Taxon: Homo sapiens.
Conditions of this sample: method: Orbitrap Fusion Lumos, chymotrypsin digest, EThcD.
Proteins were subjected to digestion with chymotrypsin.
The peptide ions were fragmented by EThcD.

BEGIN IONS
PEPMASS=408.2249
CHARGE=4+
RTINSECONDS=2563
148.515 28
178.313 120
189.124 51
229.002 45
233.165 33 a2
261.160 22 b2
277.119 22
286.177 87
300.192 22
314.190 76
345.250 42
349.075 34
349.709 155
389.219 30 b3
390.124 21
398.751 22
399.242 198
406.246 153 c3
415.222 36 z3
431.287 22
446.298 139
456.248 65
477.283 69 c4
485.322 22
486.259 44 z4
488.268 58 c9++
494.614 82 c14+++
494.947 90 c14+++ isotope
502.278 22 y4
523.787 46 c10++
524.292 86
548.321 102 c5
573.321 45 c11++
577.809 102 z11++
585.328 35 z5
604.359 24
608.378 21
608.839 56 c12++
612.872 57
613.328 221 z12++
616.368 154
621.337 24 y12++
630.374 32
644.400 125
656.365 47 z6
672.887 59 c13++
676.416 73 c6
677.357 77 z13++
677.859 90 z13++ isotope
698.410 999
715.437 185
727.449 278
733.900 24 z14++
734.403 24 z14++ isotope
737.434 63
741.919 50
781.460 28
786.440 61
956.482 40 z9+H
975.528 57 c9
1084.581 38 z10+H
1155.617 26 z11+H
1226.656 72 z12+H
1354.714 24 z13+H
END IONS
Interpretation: FLQAAKDPSAVAKHF
How sure: 0.99
Other contenders: none
Mods: none
Theoretical neutral mass: 1628.8675 Da
Share of listed intensity explained: 37%
Bond coverage: 12 of 14
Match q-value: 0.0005
Source protein: Glucose-6-phosphate isomerase (GPI, P06744)
Protein positions: 229-243
Order not shown by the fragments: D7-S9